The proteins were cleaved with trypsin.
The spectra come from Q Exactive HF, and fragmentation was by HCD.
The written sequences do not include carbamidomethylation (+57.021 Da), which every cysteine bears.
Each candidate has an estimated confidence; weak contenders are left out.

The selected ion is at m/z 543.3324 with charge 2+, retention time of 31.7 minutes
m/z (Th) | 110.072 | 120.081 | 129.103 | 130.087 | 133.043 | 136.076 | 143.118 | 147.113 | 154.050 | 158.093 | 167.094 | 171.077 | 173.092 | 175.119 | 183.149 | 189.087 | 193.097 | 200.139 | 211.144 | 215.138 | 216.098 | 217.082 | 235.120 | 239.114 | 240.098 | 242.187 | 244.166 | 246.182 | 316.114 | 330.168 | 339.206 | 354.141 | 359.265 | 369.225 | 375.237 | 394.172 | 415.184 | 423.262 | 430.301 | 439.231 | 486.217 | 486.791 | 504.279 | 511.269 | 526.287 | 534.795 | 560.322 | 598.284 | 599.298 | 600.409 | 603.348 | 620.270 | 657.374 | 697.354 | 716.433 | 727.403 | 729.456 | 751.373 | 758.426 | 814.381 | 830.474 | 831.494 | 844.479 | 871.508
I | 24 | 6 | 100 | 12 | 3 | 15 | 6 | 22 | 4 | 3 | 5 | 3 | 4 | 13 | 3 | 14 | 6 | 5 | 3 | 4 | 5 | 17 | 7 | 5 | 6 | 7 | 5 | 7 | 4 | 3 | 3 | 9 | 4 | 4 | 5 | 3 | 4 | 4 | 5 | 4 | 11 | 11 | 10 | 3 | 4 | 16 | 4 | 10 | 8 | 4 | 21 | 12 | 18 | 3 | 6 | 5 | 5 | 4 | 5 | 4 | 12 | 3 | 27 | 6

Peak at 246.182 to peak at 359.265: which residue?
Observed difference: 113.083. Matching residue: leucine or isoleucine (L/I). Residue mass: 113.084.

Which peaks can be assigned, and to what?
129.103 is y1-H2O, 844.479 is y8, 147.113 is y1, 130.087 is y1-NH3, 486.791 is y9++, 246.182 is y2, 242.187 is b2, 729.456 is y7, 727.403 is b7, 430.301 is y4, 600.409 is y6, 359.265 is y3, 339.206 is b3-H2O

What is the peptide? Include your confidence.
LKDEAVAIVK
Reliability: firm
Another precursor seems to contribute: QQNIVETVR (2+), giving 175.119 is y1, 375.237 is y3, 504.279 is y4, 603.348 is y5, 716.433 is y6, 830.474 is y7